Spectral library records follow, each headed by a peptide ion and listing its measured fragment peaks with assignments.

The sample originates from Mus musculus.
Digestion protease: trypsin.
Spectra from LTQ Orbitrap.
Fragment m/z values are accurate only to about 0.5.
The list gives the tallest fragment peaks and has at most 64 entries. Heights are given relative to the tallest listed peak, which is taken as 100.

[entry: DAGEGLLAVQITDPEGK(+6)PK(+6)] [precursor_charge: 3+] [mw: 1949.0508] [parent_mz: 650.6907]
MZ,int,Ion
187.1,3,b2
217.2,1,
226.1,1,
244.1,2,
310.2,3,
372.7,2,
373.3,6,b4
412.4,2,
414.3,2,
430.3,2,b5
441.5,2,y4
457.3,3,
498.4,2,
502.6,1,
512.4,2,
515.1,3,
525.3,6,
527.5,13,
528.5,9,
543.3,16,b6
544.5,2,b6 iso1
554.0,2,
558.4,2,
562.9,3,y10++
575.7,3,
582.5,3,
593.5,5,
606.8,2,
607.6,5,
612.5,11,y11++ or y18+++
615.9,6,
624.8,2,
626.4,2,
627.6,3,
630.2,2,
632.6,8,
633.5,7,
638.3,2,
639.0,4,
641.6,21,
642.5,6,
657.3,3,
667.5,4,y6
704.0,6,
704.6,24,y13++
727.7,2,
740.4,16,
743.5,2,
755.9,3,
756.5,19,
761.0,12,y14++
761.8,2,
771.1,2,
788.8,9,
789.6,75,y15++
842.5,3,
854.3,11,y16++
869.4,2,
873.5,7,
874.8,2,
882.1,21,
882.7,100,y17++
884.0,3,
895.6,2,
END
Reliability: confident, 99%

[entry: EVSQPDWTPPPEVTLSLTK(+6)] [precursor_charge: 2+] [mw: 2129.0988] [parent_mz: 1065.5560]
MZ,int,Ion
454.4,1,
482.3,3,
499.6,1,
500.4,2,
567.5,1,
596.3,1,
627.3,1,
668.4,1,y6
672.6,2,
697.4,2,
715.4,2,
725.3,2,
728.4,2,
773.6,2,
798.5,1,
807.4,2,
808.5,4,
815.0,1,
824.3,5,b7-H2O
825.5,1,
826.3,2,
834.8,3,
842.4,4,b7
844.1,21,y15++
886.7,2,
899.7,2,
907.3,4,
908.4,2,
925.4,17,b8-H2O
926.4,6,
927.5,1,
943.4,23,b8
944.4,6,b8 iso1
951.7,3,y17++
980.7,1,
1022.7,6,
1023.7,2,
1030.6,10,
1035.7,2,
1041.9,1,
1044.7,2,
1047.8,19,
1048.7,3,
1090.6,2,
1091.8,2,
1145.9,1,
1169.6,2,y11-H2O
1186.9,8,
1187.7,100,y11
1188.8,30,y11 iso1
1202.7,4,
1259.8,6,
1260.7,2,
1288.0,3,
1288.8,21,y12
1289.5,4,
1290.2,1,
1370.6,2,
1372.9,2,
1474.8,3,y13
1475.9,2,y13 iso1
1522.7,1,
1686.9,14,y15
1688.0,7,y15 iso1
END
Reliability: confident, 99%

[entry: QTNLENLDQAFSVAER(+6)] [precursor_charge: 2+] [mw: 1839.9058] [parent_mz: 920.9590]
MZ,int,Ion
381.4,16,y3
410.3,8,
440.2,6,
480.5,9,y4
496.3,6,
513.2,8,
567.5,29,y5
568.4,4,
584.5,6,
633.6,4,
649.8,5,
657.5,6,
659.7,8,
664.5,5,
670.5,5,
676.3,9,
684.5,4,
685.4,10,
687.3,5,
688.4,8,
695.5,8,
709.5,5,
714.6,7,y6
758.1,5,
778.6,10,
785.7,13,y7
795.6,5,b7-H2O
796.7,19,b7-NH3
797.4,6,
807.8,5,
873.8,5,
878.7,100,
887.6,10,
896.6,7,y8-NH3
900.6,6,a8
902.8,16,
903.7,36,
904.7,94,
912.1,18,parent-H2O++
912.7,24,
913.7,6,
973.5,5,
1011.1,4,
1028.8,24,y9
1038.8,13,b9-H2O
1039.5,5,
1056.1,6,
1096.0,20,
1110.5,6,
1111.8,10,
1161.9,15,
1166.9,8,
1169.5,4,
1190.9,5,
1243.0,9,
1243.8,7,
1244.8,6,
1255.7,13,y11
1256.6,8,y11 iso1
1257.7,11,b11-NH3
1274.9,8,b11
1391.5,5,
1432.7,5,
1643.5,5,
END
Reliability: confident, 99%